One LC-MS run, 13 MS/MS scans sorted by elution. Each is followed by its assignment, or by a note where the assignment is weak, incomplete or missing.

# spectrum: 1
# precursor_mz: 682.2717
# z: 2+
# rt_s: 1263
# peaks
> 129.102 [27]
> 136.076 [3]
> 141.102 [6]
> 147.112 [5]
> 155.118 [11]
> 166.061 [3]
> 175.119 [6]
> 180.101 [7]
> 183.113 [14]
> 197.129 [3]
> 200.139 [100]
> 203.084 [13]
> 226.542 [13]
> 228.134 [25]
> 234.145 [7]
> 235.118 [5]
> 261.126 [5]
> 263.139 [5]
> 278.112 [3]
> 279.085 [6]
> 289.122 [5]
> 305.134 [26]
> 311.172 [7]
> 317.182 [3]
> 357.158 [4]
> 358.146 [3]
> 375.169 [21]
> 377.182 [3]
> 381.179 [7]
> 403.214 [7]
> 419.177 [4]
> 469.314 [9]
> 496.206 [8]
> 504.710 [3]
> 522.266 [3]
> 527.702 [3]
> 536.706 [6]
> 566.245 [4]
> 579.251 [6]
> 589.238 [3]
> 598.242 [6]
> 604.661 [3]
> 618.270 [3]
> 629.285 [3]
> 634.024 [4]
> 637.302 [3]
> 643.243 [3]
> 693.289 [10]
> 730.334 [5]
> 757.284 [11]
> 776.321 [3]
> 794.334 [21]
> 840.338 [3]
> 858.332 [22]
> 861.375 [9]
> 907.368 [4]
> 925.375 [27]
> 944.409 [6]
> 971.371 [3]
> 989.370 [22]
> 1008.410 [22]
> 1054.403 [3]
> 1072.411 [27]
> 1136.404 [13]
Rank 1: NIM[Oxidation]MTNM[Dioxidation]DMSK
Probability correct: 50%
Other possibilities: NIM[Oxidation]MTNMDM[Dioxidation]SK (40%)
Source protein: Flagellin (Ferpe_1849, H9UEF6) | Protein positions: 15-25
Peak assignments for the leading candidate: [(129.102, "y1-H2O"), (147.112, "y1"), (200.139, "a2"), (228.134, "b2"), (234.145, "y2"), (311.172, "b3-CH4SO"), (357.158, "b3-H2O"), (358.146, "b3-NH3"), (375.169, "b3"), (643.243, "y5"), (757.284, "y6"), (858.332, "y7"), (989.370, "y8"), (1072.411, "y9-CH4SO"), (1136.404, "y9")]

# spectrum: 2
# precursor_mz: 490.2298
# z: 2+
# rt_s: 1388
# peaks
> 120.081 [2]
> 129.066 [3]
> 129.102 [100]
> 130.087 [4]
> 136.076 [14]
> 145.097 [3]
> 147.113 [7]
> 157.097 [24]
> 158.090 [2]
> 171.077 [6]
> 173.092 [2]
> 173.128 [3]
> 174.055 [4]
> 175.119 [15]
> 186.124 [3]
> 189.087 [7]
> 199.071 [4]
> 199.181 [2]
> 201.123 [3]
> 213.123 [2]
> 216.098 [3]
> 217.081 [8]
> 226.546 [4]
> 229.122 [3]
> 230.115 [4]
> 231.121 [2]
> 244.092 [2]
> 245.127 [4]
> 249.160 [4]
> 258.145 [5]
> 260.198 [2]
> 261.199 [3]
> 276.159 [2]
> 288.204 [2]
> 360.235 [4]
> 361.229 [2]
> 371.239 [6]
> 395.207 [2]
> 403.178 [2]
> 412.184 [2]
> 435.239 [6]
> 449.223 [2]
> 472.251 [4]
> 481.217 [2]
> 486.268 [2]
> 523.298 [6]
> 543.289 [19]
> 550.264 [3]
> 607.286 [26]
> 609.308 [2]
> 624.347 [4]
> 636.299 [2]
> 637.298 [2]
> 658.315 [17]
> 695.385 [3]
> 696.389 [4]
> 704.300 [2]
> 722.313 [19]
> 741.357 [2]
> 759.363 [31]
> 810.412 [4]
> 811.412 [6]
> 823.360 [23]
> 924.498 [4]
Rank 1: GVTDGDM[Oxidation]LR
Probability correct: 99%
PTMs: oxidation on M7 | Share of listed intensity explained: 70% | Source protein: Fructose-1,6-bisphosphatase (Ferpe_1596, H9UDR2) | Protein positions: 273-281
Peak assignments: [(129.102, "a2"), (157.097, "b2"), (158.090, "y1-NH3"), (173.128, "int. VT-CO"), (175.119, "y1"), (189.087, "int. TD-CO"), (199.071, "int. TD-H2O"), (201.123, "int. VT"), (217.081, "int. TD"), (258.145, "b3"), (288.204, "y2"), (371.239, "y3-CH4SO"), (403.178, "y7-H2O++"), (412.184, "y7++"), (435.239, "y3"), (486.268, "y4-CH4SO"), (543.289, "y5-CH4SO"), (550.264, "y4"), (607.286, "y5"), (658.315, "y6-CH4SO"), (704.300, "y6-H2O"), (722.313, "y6"), (759.363, "y7-CH4SO"), (823.360, "y7")]

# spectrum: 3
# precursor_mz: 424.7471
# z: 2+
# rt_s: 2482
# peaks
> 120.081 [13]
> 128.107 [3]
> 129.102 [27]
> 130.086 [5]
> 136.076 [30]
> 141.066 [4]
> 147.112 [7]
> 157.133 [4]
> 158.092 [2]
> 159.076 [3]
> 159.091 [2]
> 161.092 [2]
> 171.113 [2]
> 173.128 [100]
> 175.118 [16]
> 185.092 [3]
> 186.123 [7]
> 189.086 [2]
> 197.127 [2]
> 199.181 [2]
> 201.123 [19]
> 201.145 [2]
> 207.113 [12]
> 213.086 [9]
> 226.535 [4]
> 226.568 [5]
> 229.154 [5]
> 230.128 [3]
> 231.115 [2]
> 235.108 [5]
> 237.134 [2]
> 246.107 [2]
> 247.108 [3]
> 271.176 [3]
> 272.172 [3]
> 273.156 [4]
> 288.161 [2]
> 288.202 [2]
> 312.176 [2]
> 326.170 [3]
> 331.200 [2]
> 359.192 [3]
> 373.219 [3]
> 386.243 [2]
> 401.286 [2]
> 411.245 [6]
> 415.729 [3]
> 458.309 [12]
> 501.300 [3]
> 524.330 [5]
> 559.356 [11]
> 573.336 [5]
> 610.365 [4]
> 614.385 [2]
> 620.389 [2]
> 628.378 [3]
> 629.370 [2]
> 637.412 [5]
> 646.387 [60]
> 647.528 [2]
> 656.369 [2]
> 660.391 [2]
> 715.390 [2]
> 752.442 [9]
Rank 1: YALSGKPL
Probability correct: 30%
Peak assignments: [(136.076, "Imm-Y"), (207.113, "a2"), (229.154, "y2"), (235.108, "b2"), (501.300, "y5"), (614.385, "y6")]

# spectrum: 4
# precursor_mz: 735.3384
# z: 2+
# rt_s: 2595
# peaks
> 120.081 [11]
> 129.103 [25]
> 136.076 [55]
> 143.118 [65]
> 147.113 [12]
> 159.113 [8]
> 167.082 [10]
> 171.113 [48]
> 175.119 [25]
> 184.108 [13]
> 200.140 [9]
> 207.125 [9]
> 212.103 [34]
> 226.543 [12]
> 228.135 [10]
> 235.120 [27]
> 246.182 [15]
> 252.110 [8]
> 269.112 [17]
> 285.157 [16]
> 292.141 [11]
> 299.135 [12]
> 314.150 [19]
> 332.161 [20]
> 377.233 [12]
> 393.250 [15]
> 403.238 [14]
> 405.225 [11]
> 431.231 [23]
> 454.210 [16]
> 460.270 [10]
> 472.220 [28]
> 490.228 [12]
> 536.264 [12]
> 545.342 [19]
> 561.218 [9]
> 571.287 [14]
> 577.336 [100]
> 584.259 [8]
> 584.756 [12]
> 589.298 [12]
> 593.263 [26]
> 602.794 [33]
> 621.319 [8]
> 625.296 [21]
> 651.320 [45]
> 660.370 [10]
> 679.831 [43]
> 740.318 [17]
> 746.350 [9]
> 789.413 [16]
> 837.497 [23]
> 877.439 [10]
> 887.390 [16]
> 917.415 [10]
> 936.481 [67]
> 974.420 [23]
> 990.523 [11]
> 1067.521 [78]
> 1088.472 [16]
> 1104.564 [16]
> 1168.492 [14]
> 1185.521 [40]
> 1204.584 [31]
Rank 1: GLNPNSFDGKGNYS
Probability correct: 99%
PTMs: none | Share of listed intensity explained: 30% | Source protein: Large ribosomal subunit protein uL5 (rplE, H9UD85) | Protein positions: 120-133
Peak assignments: [(120.081, "Imm-F"), (136.076, "Imm-Y"), (143.118, "a2"), (171.113, "b2"), (269.112, "y2"), (285.157, "b3"), (299.135, "int. PNS"), (584.259, "y11-H2O++"), (584.756, "y11-NH3++"), (593.263, "y11++"), (625.296, "y6"), (740.318, "y7"), (887.390, "y8"), (974.420, "y9"), (1088.472, "y10"), (1168.492, "y11-NH3"), (1185.521, "y11")]

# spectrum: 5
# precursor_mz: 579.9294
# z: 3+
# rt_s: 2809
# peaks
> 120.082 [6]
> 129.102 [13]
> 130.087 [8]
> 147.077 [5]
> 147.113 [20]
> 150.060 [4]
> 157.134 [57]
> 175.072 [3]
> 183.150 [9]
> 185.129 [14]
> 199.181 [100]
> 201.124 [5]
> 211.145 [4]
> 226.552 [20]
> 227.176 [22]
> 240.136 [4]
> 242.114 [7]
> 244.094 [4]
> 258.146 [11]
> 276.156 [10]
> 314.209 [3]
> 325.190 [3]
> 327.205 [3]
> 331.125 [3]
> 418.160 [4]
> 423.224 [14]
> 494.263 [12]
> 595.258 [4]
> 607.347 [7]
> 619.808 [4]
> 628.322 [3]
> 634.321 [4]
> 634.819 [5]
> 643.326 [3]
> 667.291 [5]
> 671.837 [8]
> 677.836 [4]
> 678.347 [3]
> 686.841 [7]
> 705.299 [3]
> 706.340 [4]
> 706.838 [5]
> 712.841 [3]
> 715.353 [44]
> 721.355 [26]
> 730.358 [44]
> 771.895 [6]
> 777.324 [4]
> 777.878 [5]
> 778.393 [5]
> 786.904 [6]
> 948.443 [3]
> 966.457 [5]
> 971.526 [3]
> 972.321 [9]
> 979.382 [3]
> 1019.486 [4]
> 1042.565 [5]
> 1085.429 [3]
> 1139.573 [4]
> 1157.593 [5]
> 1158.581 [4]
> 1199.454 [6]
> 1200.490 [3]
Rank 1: ALSGPINIHC[Carbamidomethyl]DHSDAM
Probability correct: 70%
Peak assignments: [(150.060, "y1"), (157.134, "a2"), (185.129, "b2"), (705.299, "y12++"), (777.324, "y14++"), (972.321, "y8"), (1085.429, "y9"), (1199.454, "y10")]

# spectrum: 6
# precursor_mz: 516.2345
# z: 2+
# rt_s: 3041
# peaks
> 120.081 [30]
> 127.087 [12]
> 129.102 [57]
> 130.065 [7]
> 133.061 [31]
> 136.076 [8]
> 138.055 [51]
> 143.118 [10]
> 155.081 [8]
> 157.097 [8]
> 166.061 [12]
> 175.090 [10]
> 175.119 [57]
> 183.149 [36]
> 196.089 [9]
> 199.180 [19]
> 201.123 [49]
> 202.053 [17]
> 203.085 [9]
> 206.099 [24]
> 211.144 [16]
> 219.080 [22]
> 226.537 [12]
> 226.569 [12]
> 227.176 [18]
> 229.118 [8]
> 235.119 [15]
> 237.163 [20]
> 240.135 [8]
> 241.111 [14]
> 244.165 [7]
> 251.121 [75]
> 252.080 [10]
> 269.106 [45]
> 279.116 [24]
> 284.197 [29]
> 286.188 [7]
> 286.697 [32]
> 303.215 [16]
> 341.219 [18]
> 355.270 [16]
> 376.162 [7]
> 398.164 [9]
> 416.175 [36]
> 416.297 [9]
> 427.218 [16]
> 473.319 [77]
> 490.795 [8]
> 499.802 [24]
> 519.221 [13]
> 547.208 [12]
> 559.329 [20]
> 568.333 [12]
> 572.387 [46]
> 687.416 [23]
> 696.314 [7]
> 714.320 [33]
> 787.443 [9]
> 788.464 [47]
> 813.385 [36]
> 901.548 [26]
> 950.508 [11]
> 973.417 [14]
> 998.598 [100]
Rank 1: AM[Oxidation]VGTYW[Dioxidation]R
Probability correct: 40%
Peak assignments: [(136.076, "Imm-Y"), (155.081, "b2-CH4SO"), (175.119, "y1"), (219.080, "b2"), (376.162, "y2-NH3"), (696.314, "y5-H2O"), (714.320, "y5"), (813.385, "y6")]

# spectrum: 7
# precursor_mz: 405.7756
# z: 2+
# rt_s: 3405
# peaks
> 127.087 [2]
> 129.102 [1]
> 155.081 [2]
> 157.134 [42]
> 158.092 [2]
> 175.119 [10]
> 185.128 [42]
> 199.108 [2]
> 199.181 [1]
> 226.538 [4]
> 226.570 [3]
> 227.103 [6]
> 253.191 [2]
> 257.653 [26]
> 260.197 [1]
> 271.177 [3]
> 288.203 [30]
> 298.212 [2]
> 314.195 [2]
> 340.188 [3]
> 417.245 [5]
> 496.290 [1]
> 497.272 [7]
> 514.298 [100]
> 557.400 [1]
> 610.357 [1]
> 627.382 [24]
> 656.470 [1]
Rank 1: GPVLAIIK
Probability correct: 60%
Peak assignments: [(127.087, "a2"), (129.102, "y1-H2O"), (155.081, "b2"), (260.197, "y2"), (557.400, "y5"), (656.470, "y6")]

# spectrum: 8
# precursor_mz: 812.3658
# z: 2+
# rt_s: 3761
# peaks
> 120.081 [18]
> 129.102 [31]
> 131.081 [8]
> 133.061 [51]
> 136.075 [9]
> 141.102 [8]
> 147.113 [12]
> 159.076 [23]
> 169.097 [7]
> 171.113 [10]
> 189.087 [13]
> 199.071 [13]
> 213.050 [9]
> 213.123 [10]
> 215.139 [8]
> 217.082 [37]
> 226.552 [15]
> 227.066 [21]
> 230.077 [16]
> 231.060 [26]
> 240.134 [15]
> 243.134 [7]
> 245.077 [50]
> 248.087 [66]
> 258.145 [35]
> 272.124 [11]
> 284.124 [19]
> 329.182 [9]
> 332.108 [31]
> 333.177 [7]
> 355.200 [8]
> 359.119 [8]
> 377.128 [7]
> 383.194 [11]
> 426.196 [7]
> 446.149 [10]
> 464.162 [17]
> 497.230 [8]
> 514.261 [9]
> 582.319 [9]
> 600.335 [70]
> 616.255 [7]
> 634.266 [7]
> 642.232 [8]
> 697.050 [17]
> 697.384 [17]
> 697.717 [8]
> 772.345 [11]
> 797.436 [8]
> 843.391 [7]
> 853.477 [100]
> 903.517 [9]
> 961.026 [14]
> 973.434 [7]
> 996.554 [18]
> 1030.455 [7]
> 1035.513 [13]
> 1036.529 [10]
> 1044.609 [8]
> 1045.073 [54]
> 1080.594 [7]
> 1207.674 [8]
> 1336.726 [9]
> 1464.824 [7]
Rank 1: SAVANATNNFGLSEDN
Probability correct: 99%
PTMs: none | Share of listed intensity explained: 36% | Source protein: Large ribosomal subunit protein uL22 (rplV, H9UD92) | Protein positions: 81-96
Peak assignments: [(120.081, "Imm-F"), (131.081, "a2"), (133.061, "y1"), (159.076, "b2"), (230.077, "y2-H2O"), (231.060, "y2-NH3"), (240.134, "b3-H2O"), (248.087, "y2"), (258.145, "b3"), (329.182, "b4"), (332.108, "int. SED"), (359.119, "y3-H2O"), (377.128, "y3"), (426.196, "b5-NH3"), (446.149, "y4-H2O"), (464.162, "y4"), (497.230, "b6-NH3"), (514.261, "b6"), (616.255, "y6-H2O"), (634.266, "y6"), (843.391, "b9"), (973.434, "b10-NH3"), (1030.455, "b11-NH3")]

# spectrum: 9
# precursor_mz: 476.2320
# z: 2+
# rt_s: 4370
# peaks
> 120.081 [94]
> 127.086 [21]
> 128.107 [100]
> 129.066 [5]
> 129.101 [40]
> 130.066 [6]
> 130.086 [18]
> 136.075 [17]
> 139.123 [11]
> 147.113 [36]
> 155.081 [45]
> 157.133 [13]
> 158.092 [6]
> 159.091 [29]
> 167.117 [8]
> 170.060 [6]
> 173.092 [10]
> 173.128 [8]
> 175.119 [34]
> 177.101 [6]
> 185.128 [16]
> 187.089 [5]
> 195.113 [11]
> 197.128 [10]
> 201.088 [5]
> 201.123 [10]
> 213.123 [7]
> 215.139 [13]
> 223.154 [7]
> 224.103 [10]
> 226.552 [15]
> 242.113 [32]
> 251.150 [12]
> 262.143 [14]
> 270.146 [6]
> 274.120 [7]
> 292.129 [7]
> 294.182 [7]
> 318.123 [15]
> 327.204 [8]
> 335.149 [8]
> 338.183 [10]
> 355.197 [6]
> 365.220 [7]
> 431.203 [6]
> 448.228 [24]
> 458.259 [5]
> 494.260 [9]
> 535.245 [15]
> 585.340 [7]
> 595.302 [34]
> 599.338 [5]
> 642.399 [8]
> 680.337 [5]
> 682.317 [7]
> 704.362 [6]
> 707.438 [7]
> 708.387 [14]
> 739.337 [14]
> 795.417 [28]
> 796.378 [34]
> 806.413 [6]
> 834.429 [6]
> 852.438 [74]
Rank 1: EAAWEAFK
Probability correct: 90%
PTMs: none | Share of listed intensity explained: 24% | Source protein: L-glutamate gamma-semialdehyde dehydrogenase (Ferpe_1995, H9UEV0) | Protein positions: 88-95
Peak assignments: [(120.081, "Imm-F"), (129.101, "y1-H2O"), (130.086, "y1-NH3"), (147.113, "y1"), (159.091, "Imm-W"), (173.092, "a2"), (201.088, "b2"), (294.182, "y2"), (365.220, "y3"), (494.260, "y4"), (680.337, "y5")]

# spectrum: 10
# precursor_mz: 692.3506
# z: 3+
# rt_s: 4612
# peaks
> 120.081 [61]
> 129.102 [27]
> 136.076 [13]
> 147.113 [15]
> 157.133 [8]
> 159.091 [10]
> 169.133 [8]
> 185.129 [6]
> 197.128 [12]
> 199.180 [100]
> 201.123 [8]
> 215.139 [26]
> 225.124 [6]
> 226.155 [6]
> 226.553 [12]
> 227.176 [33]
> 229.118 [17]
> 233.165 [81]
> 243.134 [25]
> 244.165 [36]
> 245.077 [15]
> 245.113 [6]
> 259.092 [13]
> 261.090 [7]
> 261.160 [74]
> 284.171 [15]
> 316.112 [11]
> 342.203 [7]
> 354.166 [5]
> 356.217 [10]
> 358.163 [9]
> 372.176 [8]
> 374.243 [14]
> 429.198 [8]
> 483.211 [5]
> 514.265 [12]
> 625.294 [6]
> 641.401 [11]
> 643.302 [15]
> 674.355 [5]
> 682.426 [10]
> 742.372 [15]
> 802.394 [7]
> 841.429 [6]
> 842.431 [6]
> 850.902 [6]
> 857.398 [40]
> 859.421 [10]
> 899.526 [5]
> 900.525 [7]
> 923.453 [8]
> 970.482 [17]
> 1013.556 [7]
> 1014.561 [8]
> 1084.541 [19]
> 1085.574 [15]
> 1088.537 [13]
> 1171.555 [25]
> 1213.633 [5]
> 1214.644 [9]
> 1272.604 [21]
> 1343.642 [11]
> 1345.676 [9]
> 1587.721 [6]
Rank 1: IFILDEATSNIDVETEHK at M+1
Probability correct: 99%
PTMs: none | Share of listed intensity explained: 64% | Source protein: ABC-type multidrug transport system, ATPase and permease component (Ferpe_1153, H9UCL0) | Protein positions: 511-528
Peak assignments: [(120.081, "Imm-F"), (129.102, "y1-H2O"), (147.113, "y1"), (199.180, "int. IL-CO"), (201.123, "int. LD-CO"), (227.176, "int. IL"), (229.118, "int. LD"), (233.165, "a2"), (245.077, "int. DE"), (261.160, "b2"), (284.171, "y2"), (316.112, "int. DEA"), (342.203, "int. ILD"), (358.163, "int. LDE"), (374.243, "b3"), (429.198, "y7++"), (514.265, "y4"), (625.294, "y5-H2O"), (643.302, "y5"), (742.372, "y6"), (850.902, "y15++"), (857.398, "y7"), (970.482, "y8"), (1171.555, "y10"), (1272.604, "y11"), (1343.642, "y12"), (1587.721, "y14")]

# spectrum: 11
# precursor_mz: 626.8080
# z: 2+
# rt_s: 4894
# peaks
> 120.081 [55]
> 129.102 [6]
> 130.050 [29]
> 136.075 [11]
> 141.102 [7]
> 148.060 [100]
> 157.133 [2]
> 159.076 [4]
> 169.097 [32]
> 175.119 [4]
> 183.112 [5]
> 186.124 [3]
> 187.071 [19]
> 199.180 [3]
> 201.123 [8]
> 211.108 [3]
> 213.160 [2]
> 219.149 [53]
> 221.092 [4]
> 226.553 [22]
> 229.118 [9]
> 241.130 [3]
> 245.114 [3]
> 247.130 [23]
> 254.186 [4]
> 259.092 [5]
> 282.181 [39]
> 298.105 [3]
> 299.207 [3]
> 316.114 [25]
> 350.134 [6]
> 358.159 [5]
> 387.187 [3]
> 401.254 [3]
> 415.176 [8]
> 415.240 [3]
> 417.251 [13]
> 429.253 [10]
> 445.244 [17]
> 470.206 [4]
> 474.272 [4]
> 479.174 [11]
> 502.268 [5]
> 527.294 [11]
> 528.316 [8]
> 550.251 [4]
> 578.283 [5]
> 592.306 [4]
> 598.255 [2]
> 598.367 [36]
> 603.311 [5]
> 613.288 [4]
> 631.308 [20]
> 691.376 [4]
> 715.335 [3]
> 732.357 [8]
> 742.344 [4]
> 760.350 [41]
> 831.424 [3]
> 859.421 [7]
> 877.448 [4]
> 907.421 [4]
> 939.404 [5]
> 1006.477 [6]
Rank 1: FVPALYGEEVE
Probability correct: 99%
PTMs: none | Share of listed intensity explained: 67% | Source protein: Phosphoglycerate kinase (pgk, H9UA74) | Protein positions: 90-100
Peak assignments: [(120.081, "Imm-F"), (130.050, "y1-H2O"), (136.075, "Imm-Y"), (141.102, "int. PA-CO"), (148.060, "y1"), (159.076, "int. GE-CO"), (169.097, "int. PA"), (187.071, "int. GE"), (219.149, "a2"), (221.092, "int. YG"), (229.118, "y2-H2O"), (247.130, "y2"), (259.092, "int. EE"), (282.181, "int. PAL"), (298.105, "int. GEE-H2O"), (316.114, "int. GEE"), (350.134, "int. YGE"), (358.159, "y3-H2O"), (415.240, "b4"), (445.244, "int. PALY"), (479.174, "int. YGEE"), (502.268, "int. PALYG"), (528.316, "b5"), (631.308, "int. PALYGE"), (691.376, "b6"), (859.421, "b8-H2O"), (877.448, "b8"), (1006.477, "b9")]

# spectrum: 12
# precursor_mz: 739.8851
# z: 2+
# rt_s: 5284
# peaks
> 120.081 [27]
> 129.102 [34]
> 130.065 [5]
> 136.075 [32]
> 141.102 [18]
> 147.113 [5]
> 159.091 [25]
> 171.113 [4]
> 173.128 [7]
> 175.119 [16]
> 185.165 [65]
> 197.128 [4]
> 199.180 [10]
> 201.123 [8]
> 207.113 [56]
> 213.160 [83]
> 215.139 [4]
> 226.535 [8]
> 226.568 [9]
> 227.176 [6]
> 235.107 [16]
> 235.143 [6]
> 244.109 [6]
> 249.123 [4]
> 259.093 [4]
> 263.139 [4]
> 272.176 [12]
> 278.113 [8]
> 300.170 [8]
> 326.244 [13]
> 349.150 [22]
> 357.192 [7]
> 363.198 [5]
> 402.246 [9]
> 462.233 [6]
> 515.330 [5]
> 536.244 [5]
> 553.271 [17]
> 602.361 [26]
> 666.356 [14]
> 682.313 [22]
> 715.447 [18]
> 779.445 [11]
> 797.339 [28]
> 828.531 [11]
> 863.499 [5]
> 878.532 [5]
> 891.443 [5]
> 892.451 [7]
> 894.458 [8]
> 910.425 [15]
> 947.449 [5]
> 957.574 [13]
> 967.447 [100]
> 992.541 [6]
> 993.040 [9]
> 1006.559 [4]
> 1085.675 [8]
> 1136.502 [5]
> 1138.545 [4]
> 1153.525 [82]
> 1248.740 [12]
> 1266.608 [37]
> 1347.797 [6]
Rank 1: VIIWGIDEW[Trp->Kynurenin]STR
Probability correct: 90%
PTMs: oxidation to kynurenine on W9 | Share of listed intensity explained: 56% | Source protein: ABC-type dipeptide transport system, periplasmic component (Ferpe_0761, H9UBI5) | Protein positions: 287-298
Peak assignments: [(159.091, "Imm-W"), (171.113, "int. GI"), (175.119, "y1"), (185.165, "a2"), (199.180, "int. II-CO"), (213.160, "b2"), (227.176, "int. II"), (244.109, "int. WG"), (272.176, "int. IW-CO"), (278.113, "int. W[Trp->Kynurenin]S"), (300.170, "int. IW"), (326.244, "b3"), (357.192, "int. IWG"), (363.198, "y3"), (536.244, "y4-NH3"), (553.271, "y4"), (682.313, "y5"), (779.445, "b7-H2O"), (797.339, "y6"), (910.425, "y7"), (967.447, "y8"), (1136.502, "y9-NH3"), (1153.525, "y9"), (1266.608, "y10")]

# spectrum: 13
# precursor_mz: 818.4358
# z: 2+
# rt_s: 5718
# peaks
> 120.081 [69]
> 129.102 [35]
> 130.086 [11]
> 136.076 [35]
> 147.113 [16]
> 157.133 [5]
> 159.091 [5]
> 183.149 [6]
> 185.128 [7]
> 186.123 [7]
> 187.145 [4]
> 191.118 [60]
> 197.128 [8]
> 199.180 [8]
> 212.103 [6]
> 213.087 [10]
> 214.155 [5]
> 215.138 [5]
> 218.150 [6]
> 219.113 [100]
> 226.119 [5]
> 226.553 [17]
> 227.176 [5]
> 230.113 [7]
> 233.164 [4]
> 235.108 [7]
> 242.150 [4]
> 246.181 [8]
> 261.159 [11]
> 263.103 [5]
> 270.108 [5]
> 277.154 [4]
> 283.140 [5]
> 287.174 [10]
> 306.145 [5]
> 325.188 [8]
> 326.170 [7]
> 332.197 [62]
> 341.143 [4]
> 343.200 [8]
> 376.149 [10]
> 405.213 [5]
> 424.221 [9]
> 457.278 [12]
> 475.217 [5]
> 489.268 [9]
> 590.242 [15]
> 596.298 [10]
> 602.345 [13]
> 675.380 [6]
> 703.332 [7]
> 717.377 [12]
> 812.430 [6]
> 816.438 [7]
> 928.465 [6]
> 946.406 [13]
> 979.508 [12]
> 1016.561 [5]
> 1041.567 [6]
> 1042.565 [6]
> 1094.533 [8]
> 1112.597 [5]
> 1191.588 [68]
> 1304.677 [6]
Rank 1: AFLLPDYVDIQ[Deamidated]NVK
Probability correct: 65%
Other possibilities: AFLLPDYVDIQN[Deamidated]VK (35%)
Source protein: Molecular chaperone (Small heat shock protein) (Ferpe_0340, H9UAD8) | Protein positions: 102-115
Peak assignments for the leading candidate: [(120.081, "Imm-F"), (129.102, "y1-H2O"), (130.086, "y1-NH3"), (136.076, "Imm-Y"), (147.113, "y1"), (191.118, "a2"), (199.180, "int. LL-CO"), (213.087, "int. PD"), (219.113, "b2"), (227.176, "int. LL"), (233.164, "int. FL-CO"), (246.181, "y2"), (261.159, "int. FL"), (326.170, "int. LPD"), (332.197, "b3"), (343.200, "y3-NH3"), (376.149, "int. PDY"), (475.217, "int. PDYV"), (489.268, "y4"), (590.242, "int. PDYVD"), (596.298, "y10++"), (602.345, "y5"), (703.332, "int. PDYVDI"), (717.377, "y6"), (816.438, "y7"), (979.508, "y8"), (1094.533, "y9"), (1191.588, "y10"), (1304.677, "y11")]

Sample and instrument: The sample was obtained from Fervidobacterium pennivorans DSM 9078. Conditions of this sample: strain: DSM 9078; genome: CP003260. The proteins had been digested by trypsin. Acquisition instrument: Orbitrap Exploris 480.